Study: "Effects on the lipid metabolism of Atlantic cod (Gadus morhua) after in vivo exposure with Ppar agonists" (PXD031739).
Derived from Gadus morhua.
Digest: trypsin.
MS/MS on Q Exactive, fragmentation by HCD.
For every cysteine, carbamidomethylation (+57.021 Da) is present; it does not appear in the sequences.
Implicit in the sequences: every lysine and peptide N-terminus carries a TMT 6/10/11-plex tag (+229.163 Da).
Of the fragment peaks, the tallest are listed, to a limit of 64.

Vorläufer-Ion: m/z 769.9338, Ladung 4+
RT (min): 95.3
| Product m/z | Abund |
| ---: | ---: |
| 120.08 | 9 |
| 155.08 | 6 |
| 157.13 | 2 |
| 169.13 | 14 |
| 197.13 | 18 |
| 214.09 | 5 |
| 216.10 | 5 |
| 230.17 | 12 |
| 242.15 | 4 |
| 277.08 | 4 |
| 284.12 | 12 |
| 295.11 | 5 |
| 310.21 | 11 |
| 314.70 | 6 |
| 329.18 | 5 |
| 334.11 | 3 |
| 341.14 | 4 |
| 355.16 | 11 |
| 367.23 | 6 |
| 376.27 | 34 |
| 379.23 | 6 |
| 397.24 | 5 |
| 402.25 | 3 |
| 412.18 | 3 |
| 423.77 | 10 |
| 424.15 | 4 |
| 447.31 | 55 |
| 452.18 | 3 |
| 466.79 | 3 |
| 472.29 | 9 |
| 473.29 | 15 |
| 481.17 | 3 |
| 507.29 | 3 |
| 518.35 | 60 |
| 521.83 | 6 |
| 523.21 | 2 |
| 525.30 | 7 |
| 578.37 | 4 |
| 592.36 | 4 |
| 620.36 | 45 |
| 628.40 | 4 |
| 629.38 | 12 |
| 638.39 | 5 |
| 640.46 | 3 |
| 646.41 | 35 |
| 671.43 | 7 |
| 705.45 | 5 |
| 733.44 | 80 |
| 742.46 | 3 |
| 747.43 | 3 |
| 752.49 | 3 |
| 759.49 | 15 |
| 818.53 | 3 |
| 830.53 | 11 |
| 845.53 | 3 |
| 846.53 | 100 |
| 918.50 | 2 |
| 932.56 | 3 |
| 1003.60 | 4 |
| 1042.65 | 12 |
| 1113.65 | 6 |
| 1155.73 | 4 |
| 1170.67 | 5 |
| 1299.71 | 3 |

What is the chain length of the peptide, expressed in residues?
The peptide is 25 residues long.

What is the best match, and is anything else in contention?
1) TAAFLLPVLSQIFM[Oxidation]EGPGEALQAAK	0.99

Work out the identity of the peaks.
| m/z | ion |
|---|---|
| 376.27 | y1 |
| 447.31 | y2 |
| 518.35 | y3 |
| 646.41 | y4 |
| 759.49 | y5 |
| 830.53 | y6 |
| 1113.65 | y9 |
| 1170.67 | y10 |
| 1299.71 | y11 |
| 402.25 | b2 |
| 473.29 | b3 |
| 620.36 | b4 |
| 733.44 | b5 |
| 846.53 | b6 |
| 1042.65 | b8 |
| 1155.73 | b9 |
| 628.40 | y4-H2O |
| 629.38 | y4-NH3 |
| 742.46 | y5-NH3 |
| 592.36 | a4 |
| 705.45 | a5 |
| 818.53 | a6 |
| 155.08 | internal-GP |
| 169.13 | internal-PV-CO |
| 197.13 | internal-PV |
| 216.10 | internal-SQ |
| 242.15 | internal-QI |
| 277.08 | internal-M[Oxidation]E |
| 284.12 | internal-EGP |
| 295.11 | internal-FM[Oxidation] |
| 310.21 | internal-LPV |
| 329.18 | internal-LSQ |
| 334.11 | internal-M[Oxidation]EG |
| 341.14 | internal-EGPG |
| 355.16 | internal-PGEA |
| 397.24 | internal-PVLS |
| 424.15 | internal-FM[Oxidation]E |
| 481.17 | internal-FM[Oxidation]EG |
| 525.30 | internal-PVLSQ |
| 638.39 | internal-PVLSQI |
| 120.08 | imm. F |
| 230.17 | intact tag |

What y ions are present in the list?
y1, y2, y3, y4, y5, y6, y9, y10 and y11.

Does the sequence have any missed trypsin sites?
None.